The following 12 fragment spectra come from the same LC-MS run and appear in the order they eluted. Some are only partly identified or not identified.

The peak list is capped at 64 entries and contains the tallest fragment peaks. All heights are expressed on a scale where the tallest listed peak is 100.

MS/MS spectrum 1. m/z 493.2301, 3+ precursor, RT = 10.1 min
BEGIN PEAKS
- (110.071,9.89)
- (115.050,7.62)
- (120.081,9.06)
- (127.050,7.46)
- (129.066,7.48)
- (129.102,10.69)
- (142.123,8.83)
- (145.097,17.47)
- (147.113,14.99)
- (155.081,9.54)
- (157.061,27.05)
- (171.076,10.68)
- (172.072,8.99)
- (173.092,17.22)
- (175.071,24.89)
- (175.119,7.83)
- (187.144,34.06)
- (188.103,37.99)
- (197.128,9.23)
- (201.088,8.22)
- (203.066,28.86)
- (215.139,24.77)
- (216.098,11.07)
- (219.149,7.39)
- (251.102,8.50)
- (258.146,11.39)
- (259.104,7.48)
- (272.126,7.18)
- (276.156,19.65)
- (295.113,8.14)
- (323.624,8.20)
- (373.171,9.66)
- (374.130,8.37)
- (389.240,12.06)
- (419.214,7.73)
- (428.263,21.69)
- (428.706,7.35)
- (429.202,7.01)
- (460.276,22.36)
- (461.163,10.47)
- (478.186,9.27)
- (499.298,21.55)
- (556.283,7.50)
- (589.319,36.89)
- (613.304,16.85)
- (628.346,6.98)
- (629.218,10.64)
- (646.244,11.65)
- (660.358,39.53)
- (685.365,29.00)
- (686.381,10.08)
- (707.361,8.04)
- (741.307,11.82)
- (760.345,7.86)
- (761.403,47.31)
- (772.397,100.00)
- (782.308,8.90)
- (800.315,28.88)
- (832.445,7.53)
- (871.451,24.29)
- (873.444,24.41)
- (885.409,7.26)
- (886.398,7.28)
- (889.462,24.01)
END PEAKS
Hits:
1. SDGNSQGATAEAIEK [0.99]
Calculated mass: 1476.6692 Da
Precursor error: -0.5 ppm
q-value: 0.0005
Specificity: one end was not made by the enzyme
Ion assignments: 129.102 y1-H2O, 147.113 y1, 175.071 a2, 203.066 b2, 258.146 y2-H2O, 259.104 int(GNS), 272.126 int(AEA), 276.156 y2, 373.171 int(ATAE), 374.130 b4, 389.240 y3, 460.276 y4, 461.163 b5, 589.319 y5, 629.218 b7-NH3, 646.244 b7, 660.358 y6, 761.403 y7, 800.315 b9-H2O, 832.445 y8, 871.451 y9-H2O, 889.462 y9

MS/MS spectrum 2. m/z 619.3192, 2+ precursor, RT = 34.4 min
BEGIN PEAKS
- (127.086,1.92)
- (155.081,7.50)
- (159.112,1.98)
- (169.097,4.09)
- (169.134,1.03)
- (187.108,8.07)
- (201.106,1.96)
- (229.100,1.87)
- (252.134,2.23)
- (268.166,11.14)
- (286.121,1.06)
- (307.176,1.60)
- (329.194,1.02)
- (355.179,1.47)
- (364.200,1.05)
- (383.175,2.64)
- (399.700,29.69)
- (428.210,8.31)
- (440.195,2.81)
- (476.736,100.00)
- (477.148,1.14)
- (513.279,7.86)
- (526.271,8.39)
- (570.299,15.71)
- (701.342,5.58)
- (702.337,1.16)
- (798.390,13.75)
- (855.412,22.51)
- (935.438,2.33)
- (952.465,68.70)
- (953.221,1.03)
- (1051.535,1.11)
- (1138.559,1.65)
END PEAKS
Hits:
1. VSVPGPMGPSGPR [0.99]
Calculated mass: 1236.6285 Da
Precursor error: -3.7 ppm
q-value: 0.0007
Taxon: Rattus norvegicus
Specificity: one end was not made by the enzyme
Ion assignments: 127.086 int(PG-CO), 155.081 int(PG), 159.112 a2, 169.097 b2-H2O, 187.108 b2, 201.106 int(PM-CO), 229.100 int(PM), 252.134 int(PGP), 268.166 b3-H2O, 286.121 int(GPM), 329.194 y3, 383.175 int(PGPM), 399.700 y8 2+, 428.210 y9 2+, 440.195 int(PGPMG), 476.736 y10 2+, 513.279 y5, 526.271 y11 2+, 570.299 y6, 701.342 y7, 798.390 y8, 855.412 y9, 935.438 y10-NH3, 952.465 y10, 1051.535 y11, 1138.559 y12

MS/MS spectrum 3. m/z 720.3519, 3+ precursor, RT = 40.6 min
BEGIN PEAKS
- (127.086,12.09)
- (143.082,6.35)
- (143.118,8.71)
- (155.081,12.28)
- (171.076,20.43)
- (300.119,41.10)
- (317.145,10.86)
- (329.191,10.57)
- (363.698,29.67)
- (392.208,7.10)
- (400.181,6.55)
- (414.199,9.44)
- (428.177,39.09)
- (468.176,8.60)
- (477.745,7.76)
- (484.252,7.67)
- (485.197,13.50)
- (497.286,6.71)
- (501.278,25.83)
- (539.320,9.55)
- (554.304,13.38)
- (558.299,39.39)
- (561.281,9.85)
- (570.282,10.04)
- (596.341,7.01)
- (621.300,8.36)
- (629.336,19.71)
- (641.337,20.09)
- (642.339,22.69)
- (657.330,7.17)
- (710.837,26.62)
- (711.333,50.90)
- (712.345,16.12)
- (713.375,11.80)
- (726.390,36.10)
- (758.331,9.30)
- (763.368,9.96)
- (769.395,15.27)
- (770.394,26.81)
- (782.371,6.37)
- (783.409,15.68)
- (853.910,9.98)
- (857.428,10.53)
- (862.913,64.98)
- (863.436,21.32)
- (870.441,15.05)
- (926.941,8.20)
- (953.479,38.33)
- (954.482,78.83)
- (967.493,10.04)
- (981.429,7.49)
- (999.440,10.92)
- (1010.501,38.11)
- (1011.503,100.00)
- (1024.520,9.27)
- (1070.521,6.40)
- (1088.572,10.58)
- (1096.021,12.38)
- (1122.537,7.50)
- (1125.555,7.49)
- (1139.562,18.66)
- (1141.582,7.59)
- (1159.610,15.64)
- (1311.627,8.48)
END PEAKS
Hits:
1. PGPAGAPGDKGETGPSGPAGPTGAR [0.99]
Calculated mass: 2158.0403 Da
Precursor error: -3.0 ppm
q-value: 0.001
Taxon: Rattus norvegicus
Specificity: one end was not made by the enzyme
Ion assignments: 127.086 a2, 155.081 b2, 363.698 y8 2+, 392.208 y9 2+, 484.252 y11 2+, 501.278 y5, 558.299 y6, 629.336 y7, 726.390 y8, 783.409 y9, 870.441 y10, 967.493 y11, 1024.520 y12, 1125.555 y13, 1311.627 y15

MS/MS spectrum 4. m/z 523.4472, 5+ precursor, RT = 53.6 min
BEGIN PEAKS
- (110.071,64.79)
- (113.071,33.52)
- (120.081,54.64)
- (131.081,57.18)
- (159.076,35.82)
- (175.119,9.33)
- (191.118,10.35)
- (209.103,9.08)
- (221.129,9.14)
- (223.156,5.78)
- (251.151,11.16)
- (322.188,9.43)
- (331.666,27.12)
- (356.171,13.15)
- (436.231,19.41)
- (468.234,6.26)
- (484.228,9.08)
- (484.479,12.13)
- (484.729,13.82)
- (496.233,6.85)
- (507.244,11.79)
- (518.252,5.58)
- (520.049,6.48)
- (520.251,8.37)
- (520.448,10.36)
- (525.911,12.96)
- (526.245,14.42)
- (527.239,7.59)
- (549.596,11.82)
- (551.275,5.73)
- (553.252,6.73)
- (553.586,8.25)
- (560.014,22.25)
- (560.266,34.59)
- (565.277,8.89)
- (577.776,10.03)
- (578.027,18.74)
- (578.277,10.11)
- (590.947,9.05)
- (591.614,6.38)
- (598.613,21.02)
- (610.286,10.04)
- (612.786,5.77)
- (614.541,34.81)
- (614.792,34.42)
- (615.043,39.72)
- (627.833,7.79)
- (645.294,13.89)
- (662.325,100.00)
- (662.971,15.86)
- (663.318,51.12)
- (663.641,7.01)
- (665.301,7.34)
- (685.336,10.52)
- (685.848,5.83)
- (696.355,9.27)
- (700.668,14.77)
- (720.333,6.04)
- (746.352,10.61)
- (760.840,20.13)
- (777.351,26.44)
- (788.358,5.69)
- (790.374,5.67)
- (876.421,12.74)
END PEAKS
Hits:
1. GTFAHLSELHC(+47.98)DKLHVDPENFR [0.90]
Calculated mass: 2612.2078 Da
Precursor error: -3.1 ppm
Ion assignments: 110.071 imm(H), 120.081 imm(F), 131.081 a2, 159.076 b2, 175.119 y1, 209.103 int(AH), 223.156 int(HL-CO), 251.151 int(HL), 322.188 y2, 331.666 y5 2+, 356.171 int(FAH), 436.231 y3, 496.233 b5-H2O, 507.244 y8 2+, 553.252 y13 3+, 553.586 y13 3+ isotope, 565.277 y4, 590.947 y14 3+, 627.833 y10 2+, 645.294 y5-NH3, 662.325 y5, 662.971 y16 3+, 700.668 y17 3+, 746.352 y18 3+, 760.840 y12 2+, 777.351 y6, 876.421 y7

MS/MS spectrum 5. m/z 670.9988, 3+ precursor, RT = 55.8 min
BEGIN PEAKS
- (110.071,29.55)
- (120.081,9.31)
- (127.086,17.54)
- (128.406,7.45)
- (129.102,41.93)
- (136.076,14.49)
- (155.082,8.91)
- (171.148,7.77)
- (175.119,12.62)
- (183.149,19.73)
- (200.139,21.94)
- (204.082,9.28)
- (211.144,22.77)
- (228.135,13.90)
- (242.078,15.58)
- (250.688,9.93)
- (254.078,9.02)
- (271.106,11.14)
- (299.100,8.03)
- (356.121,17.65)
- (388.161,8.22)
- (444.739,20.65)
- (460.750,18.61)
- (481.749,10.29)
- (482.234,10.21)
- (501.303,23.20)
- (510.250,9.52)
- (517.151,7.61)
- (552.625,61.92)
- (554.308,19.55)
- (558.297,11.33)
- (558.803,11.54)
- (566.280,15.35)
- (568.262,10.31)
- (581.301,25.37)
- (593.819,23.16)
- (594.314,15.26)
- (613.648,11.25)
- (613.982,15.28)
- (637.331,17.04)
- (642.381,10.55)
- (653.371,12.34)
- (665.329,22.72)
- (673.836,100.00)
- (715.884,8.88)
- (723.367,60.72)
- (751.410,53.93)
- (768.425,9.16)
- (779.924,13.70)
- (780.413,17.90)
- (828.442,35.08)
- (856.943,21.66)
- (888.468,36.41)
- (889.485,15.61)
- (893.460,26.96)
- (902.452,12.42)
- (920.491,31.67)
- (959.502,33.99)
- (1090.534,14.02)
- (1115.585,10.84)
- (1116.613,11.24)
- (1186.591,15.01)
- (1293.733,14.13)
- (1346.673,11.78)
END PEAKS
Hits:
1. GDS(-18.01)GGPLVC(+57.02)AGVAHGIVSYGR [0.50]
2. GD(-18.01)SGGPLVC(+57.02)AGVAHGIVSYGR [0.35]
Taxon: Rattus norvegicus
Ion assignments (first sequence): 110.071 imm(H), 127.086 int(GP-CO), 136.076 imm(Y), 155.082 int(GP), 175.119 y1, 183.149 int(PL-CO), 211.144 int(PL), 228.135 int(AGV), 242.078 b3, 271.106 a4, 299.100 b4, 356.121 b5, 444.739 y8 2+, 482.234 y4, 558.297 y11 2+, 558.803 y11 2+ isotope, 581.301 y5, 593.819 y12 2+, 613.648 y19 3+, 613.982 y19 3+ isotope, 637.331 a8, 665.329 b8, 673.836 y13 2+, 723.367 y14 2+, 751.410 y7, 779.924 y15 2+, 828.442 y16 2+, 856.943 y17 2+, 888.468 y8, 959.502 y9, 1115.585 y11, 1346.673 y13

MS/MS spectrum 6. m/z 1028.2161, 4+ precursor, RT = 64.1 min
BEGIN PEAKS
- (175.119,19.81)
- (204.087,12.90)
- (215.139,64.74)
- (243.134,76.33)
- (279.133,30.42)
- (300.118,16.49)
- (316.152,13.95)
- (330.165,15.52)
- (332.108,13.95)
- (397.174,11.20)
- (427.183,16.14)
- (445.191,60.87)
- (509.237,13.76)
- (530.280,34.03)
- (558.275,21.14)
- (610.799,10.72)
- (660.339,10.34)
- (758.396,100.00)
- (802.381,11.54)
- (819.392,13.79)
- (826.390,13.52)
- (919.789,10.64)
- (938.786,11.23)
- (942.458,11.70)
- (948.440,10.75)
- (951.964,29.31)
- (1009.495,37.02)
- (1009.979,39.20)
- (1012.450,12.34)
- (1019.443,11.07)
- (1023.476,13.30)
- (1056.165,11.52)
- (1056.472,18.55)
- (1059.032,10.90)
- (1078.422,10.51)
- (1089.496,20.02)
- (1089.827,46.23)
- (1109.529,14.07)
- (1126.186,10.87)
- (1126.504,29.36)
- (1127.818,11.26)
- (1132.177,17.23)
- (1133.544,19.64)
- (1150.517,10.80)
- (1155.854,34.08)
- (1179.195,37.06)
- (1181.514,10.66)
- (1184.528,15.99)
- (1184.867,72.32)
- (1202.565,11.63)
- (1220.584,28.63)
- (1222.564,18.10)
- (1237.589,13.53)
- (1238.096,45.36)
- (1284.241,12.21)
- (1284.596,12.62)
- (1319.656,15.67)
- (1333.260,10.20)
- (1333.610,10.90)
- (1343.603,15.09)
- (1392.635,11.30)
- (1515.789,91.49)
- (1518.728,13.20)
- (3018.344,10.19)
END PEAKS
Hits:
1. LESDISAQTEYC(+57.02)HTPC(+57.02)TVN(+0.98)C(+57.02)NIPVVSGKEC(+57.02)EEIIR [0.90]
2. LESDISAQTEYC(+57.02)HTPC(+57.02)TVNC(+57.02)N(+0.98)IPVVSGKEC(+57.02)EEIIR [0.10]
Calculated mass: 4108.8486 Da
Precursor error: -3.2 ppm
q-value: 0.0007
Taxon: Rattus norvegicus
Ion assignments (first sequence): 175.119 y1, 215.139 a2, 243.134 b2, 316.152 int(SDI), 330.165 b3, 332.108 int(ESD), 427.183 b4-H2O, 445.191 b4, 530.280 a5, 558.275 b5, 610.799 y10 2+, 660.339 y11 2+, 758.396 y13 2+, 802.381 y6-NH3, 819.392 y6, 826.390 b8-H2O, 948.440 y7, 951.964 y16 2+, 1009.495 y17 2+, 1056.472 b10-H2O, 1059.032 y18 2+, 1089.496 y27 3+, 1089.827 y27 3+ isotope, 1109.529 y19 2+, 1132.177 y28 3+, 1133.544 y9, 1155.854 y29 3+, 1184.867 y30 3+, 1202.565 y10-H2O, 1220.584 y10, 1222.564 y31 3+, 1238.096 y21 2+, 1319.656 y11, 1515.789 y13, 3018.344 y25-H2O

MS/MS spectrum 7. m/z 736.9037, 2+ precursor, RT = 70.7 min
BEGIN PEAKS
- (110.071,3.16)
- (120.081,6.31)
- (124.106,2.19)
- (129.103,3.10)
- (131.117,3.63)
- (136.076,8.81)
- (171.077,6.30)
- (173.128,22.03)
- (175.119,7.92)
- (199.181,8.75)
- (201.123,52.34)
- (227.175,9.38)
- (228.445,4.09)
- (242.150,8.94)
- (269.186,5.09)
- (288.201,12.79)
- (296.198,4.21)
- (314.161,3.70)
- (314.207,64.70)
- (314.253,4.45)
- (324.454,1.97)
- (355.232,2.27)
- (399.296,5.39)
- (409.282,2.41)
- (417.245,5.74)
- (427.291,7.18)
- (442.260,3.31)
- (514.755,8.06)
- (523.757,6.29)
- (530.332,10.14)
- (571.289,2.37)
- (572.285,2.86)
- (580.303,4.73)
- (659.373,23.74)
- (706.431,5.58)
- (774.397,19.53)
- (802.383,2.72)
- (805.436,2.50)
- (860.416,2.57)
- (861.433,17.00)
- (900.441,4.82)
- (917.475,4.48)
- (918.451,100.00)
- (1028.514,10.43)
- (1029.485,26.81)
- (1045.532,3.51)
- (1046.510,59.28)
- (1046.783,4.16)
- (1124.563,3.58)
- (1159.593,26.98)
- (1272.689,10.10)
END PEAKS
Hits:
1. SLLLQGSN(+0.98)EIELR [0.99]
Calculated mass: 1471.7882 Da
Precursor error: +3.1 ppm
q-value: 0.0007
Taxon: Rattus norvegicus
Ion assignments: 173.128 a2, 175.119 y1, 199.181 int(LL-CO), 201.123 b2, 227.175 int(LL), 242.150 int(LQ), 288.201 y2, 296.198 b3-H2O, 314.207 b3, 355.232 int(LLQ), 399.296 a4, 409.282 b4-H2O, 417.245 y3, 427.291 b4, 514.755 y9-H2O 2+, 523.757 y9 2+, 530.332 y4, 571.289 y10-H2O 2+, 580.303 y10 2+, 659.373 y5, 774.397 y6, 861.433 y7, 900.441 y8-H2O, 918.451 y8, 1029.485 y9-NH3, 1046.510 y9, 1159.593 y10, 1272.689 y11

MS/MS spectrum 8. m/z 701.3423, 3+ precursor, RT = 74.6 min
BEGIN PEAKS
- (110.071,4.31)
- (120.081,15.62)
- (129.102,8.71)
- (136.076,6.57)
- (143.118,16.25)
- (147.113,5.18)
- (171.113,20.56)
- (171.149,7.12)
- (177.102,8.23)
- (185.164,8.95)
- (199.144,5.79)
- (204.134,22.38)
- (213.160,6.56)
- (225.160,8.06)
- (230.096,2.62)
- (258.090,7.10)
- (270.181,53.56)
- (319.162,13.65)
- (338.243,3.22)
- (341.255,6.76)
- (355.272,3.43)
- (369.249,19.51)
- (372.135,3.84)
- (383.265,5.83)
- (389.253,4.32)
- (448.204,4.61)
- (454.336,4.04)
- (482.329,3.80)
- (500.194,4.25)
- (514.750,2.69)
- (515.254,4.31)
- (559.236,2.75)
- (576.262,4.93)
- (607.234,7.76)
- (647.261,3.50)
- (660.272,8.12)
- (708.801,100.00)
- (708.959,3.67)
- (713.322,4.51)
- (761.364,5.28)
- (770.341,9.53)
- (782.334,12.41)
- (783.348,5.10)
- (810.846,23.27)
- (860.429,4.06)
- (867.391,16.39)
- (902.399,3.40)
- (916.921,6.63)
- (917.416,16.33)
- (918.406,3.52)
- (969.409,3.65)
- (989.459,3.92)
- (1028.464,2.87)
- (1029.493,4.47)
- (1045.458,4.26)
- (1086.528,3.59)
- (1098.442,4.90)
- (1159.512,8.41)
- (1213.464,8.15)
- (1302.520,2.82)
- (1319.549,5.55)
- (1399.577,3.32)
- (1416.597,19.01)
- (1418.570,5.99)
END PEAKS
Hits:
1. GLVVLGFPC(+57.02)NQFGHQEN(+0.98)GK [0.99]
Calculated mass: 2101.0051 Da
Precursor error: -0.0 ppm
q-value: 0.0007
Taxon: Rattus norvegicus
Ion assignments: 110.071 imm(H), 120.081 imm(F), 129.102 y1-H2O, 143.118 a2, 147.113 y1, 171.113 b2, 171.149 int(VV-CO), 185.164 int(LV-CO), 199.144 int(VV), 204.134 y2, 213.160 int(LV), 230.096 int(PC(+57.02)-CO), 258.090 int(PC(+57.02)), 270.181 b3, 319.162 y3, 341.255 a4, 369.249 b4, 372.135 int(PC(+57.02)N), 448.204 y4, 454.336 a5, 482.329 b5, 500.194 int(PC(+57.02)NQ), 559.236 y5-NH3, 576.262 y5, 647.261 int(PC(+57.02)NQF), 660.272 y11 2+, 708.801 y12 2+, 713.322 y6, 770.341 y7, 782.334 y13 2+, 810.846 y14 2+, 867.391 y15 2+, 916.921 y16 2+, 917.416 y8, 1045.458 y9, 1159.512 y10, 1302.520 y11-NH3, 1319.549 y11, 1399.577 y12-NH3, 1416.597 y12

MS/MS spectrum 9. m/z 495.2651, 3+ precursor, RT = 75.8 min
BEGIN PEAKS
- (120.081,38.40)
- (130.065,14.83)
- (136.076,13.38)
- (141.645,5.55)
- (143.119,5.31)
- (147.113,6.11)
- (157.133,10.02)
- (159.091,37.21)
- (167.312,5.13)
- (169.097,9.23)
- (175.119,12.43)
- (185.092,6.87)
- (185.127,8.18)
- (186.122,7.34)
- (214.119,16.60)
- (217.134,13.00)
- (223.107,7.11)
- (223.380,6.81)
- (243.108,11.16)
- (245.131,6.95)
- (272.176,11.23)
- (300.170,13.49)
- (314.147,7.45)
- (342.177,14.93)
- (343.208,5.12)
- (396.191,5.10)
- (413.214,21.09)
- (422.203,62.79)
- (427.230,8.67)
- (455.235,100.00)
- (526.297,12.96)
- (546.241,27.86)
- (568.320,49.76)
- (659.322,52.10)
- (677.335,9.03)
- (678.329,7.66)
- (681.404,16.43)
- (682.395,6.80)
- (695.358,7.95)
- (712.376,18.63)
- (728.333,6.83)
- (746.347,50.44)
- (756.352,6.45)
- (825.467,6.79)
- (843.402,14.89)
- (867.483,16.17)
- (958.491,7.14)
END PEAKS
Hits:
1. VNQAIWLLC(+57.02)T(-18.01)GAR [0.85]
Calculated mass: 1482.7766 Da
Precursor error: -2.1 ppm
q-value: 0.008
Taxon: Rattus norvegicus
Ion assignments: 159.091 imm(W), 175.119 y1, 186.122 a2, 214.119 b2, 314.147 int(NQA), 342.177 b3, 396.191 b4-NH3, 413.214 b4, 427.230 int(NQAI), 526.297 b5, 546.241 y5, 659.322 y6, 712.376 b6, 825.467 b7, 958.491 y8

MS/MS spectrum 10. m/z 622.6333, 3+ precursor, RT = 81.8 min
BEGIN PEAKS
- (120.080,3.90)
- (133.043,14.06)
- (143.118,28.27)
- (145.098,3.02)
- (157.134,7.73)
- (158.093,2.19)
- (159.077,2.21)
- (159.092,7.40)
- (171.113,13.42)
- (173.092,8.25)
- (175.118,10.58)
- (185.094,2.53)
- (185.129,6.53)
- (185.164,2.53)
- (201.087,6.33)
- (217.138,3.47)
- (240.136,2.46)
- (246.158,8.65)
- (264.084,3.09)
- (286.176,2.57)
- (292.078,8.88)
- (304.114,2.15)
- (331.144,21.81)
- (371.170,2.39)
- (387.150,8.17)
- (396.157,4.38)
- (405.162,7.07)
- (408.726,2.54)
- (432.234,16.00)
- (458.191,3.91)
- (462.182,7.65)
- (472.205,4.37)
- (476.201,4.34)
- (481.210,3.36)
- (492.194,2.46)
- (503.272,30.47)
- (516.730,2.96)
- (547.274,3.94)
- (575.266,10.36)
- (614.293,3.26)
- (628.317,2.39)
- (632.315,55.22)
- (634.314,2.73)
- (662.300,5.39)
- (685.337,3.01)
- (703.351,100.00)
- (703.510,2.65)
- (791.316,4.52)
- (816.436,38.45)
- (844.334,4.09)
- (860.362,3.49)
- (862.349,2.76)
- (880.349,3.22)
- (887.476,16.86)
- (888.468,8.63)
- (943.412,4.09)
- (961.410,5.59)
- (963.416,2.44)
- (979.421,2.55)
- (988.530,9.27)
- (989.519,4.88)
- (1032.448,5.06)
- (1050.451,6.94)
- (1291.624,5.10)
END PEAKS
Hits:
1. AVC(+57.02)MLSN(+0.98)TTAIAEAWAR [0.95]
Calculated mass: 1864.8812 Da
Precursor error: -1.7 ppm
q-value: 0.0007
Ion assignments: 133.043 imm(C(cam)), 143.118 a2, 145.098 int(TA-CO), 157.134 int(AI-CO), 158.093 y1-NH3, 159.092 imm(W), 171.113 b2, 173.092 int(TA), 175.118 y1, 185.129 int(AI), 201.087 int(AE), 246.158 y2, 264.084 int(C(+57.02)M-CO), 286.176 int(TAI), 292.078 int(C(+57.02)M), 304.114 int(SN(+0.98)T), 331.144 b3, 405.162 int(C(+57.02)ML), 408.726 y7 2+, 432.234 y3, 462.182 b4, 492.194 int(C(+57.02)MLS), 503.272 y4, 547.274 a5, 575.266 b5, 632.315 y5, 662.300 b6, 685.337 y6-H2O, 703.351 y6, 816.436 y7, 860.362 b8-H2O, 887.476 y8, 961.410 b9-H2O, 979.421 b9, 988.530 y9, 1032.448 b10-H2O, 1050.451 b10, 1291.624 y12

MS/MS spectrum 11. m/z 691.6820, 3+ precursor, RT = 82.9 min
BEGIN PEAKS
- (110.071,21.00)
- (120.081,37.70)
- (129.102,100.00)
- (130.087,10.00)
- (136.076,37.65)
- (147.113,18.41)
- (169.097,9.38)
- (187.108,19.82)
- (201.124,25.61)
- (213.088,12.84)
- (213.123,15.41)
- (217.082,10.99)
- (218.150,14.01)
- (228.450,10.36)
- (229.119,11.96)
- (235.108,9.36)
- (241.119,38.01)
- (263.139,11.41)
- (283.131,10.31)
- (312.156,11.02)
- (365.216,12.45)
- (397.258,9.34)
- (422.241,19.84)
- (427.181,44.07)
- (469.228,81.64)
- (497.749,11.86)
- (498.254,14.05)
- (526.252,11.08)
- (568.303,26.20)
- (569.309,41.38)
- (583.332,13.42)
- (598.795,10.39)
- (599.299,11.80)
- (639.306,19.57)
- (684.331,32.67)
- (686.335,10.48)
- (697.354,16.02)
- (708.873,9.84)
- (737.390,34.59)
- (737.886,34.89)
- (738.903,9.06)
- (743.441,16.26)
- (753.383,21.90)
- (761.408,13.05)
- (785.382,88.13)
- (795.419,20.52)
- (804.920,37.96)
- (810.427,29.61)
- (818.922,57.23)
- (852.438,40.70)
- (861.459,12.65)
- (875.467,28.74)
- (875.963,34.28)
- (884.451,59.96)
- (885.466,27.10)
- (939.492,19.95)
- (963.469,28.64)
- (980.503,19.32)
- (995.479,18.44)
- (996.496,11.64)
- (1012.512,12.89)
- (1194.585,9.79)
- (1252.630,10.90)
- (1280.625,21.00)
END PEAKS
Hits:
1. (+26.02)-VDIDVPDVDVQGPDWHLK [0.85]
Calculated mass: 2072.0215 Da
Precursor error: +1.3 ppm
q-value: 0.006
Ion assignments: 110.071 imm(H), 129.102 y1-H2O, 130.087 y1-NH3, 147.113 y1, 213.123 a2, 241.119 b2, 312.156 int(DVP), 397.258 y3, 427.181 int(DVPD), 469.228 b4, 526.252 int(PDVDV), 568.303 b5, 583.332 y4, 753.383 y13 2+, 795.419 y6, 852.438 y7, 963.469 y8-NH3, 980.503 y8, 1194.585 y10

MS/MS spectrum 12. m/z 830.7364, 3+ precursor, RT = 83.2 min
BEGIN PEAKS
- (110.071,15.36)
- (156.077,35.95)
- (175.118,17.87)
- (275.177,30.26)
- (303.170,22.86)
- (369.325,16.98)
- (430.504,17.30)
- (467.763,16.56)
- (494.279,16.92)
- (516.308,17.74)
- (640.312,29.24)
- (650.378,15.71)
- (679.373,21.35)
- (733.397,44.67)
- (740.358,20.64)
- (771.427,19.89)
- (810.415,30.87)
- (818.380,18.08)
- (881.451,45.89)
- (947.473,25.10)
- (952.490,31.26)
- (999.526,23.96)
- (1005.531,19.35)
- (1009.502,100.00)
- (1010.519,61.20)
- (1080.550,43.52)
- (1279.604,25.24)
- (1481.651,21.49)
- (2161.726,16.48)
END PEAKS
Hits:
1. VHGVSGPVVTAC(+57.02)DMAGAAMYELVR [0.90]
Calculated mass: 2489.1865 Da
Precursor error: +0.3 ppm
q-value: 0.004
Taxon: Rattus norvegicus
Specificity: one end was not made by the enzyme
Ion assignments: 110.071 imm(H), 175.118 y1, 516.308 y4, 640.312 b13 2+, 679.373 y5, 733.397 b8, 810.415 y6, 881.451 y7, 952.490 y8, 1009.502 y9, 1080.550 y10, 1279.604 b13

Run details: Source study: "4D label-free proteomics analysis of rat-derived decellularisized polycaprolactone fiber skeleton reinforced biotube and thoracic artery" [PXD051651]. The origin of the sample is Rattus norvegicus. Sample conditions: material: decellularized polycaprolactone fiber reinforced biotube. Proteins were digested with trypsin. Measured on Orbitrap Fusion (HCD).